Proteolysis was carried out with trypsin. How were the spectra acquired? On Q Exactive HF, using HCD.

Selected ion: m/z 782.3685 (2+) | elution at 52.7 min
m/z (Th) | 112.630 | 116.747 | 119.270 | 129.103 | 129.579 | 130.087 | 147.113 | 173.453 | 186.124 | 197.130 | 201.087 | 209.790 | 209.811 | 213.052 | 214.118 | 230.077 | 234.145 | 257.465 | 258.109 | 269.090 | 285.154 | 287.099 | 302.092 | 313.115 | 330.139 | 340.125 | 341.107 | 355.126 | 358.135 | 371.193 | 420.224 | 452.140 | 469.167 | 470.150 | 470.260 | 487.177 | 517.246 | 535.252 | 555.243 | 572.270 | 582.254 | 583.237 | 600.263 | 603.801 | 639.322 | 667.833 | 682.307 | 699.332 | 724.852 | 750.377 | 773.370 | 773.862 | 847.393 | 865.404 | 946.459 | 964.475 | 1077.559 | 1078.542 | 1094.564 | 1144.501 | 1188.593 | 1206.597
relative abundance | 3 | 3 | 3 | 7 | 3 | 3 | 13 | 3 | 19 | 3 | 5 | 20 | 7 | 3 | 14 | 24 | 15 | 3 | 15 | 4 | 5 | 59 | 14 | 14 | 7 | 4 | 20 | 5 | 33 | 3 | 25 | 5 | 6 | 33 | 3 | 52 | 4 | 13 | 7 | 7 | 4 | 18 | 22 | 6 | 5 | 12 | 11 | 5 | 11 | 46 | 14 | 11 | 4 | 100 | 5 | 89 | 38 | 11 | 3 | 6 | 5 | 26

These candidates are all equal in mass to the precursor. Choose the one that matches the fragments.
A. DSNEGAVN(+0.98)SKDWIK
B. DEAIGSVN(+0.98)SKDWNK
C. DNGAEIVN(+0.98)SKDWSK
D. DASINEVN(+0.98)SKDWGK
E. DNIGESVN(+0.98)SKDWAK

C

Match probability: 0.99
Ions assigned:
m/z 147.113: y1+ +K
m/z 234.145: y2+ +S
m/z 420.224: y3+ +W
m/z 535.252: y4+ +D
m/z 750.377: y6+ +SK
m/z 865.404: y7+ +N(+0.98)
m/z 964.475: y8+ +V
m/z 1077.559: y9+ +I
m/z 1206.597: y10+ +E
m/z 603.801: y10++
m/z 639.322: y11++ +A
m/z 667.833: y12++ +G
m/z 724.852: y13++ +N
m/z 230.077: b2+ +DN
m/z 287.099: b3+ +G
m/z 358.135: b4+ +A
m/z 487.177: b5+ +E
m/z 600.263: b6+ +I
m/z 699.332: b7+ +V
m/z 1144.501: b11+
m/z 129.103: y1-H2O+
m/z 130.087: y1-NH3+
m/z 517.246: y4-H2O+
m/z 847.393: y7-H2O+
m/z 946.459: y8-H2O+
m/z 1188.593: y10-H2O+
m/z 213.052: b2-NH3+
m/z 269.090: b3-H2O+
m/z 340.125: b4-H2O+
m/z 341.107: b4-NH3+
m/z 469.167: b5-H2O+
m/z 470.150: b5-NH3+
m/z 582.254: b6-H2O+
m/z 583.237: b6-NH3+
m/z 682.307: b7-NH3+
m/z 330.139: a4+
m/z 572.270: a6+
m/z 773.370: p-H2O++
m/z 773.862: p-NH3++
m/z 201.087: internal AE
m/z 258.109: internal GAE
m/z 371.193: internal GAEI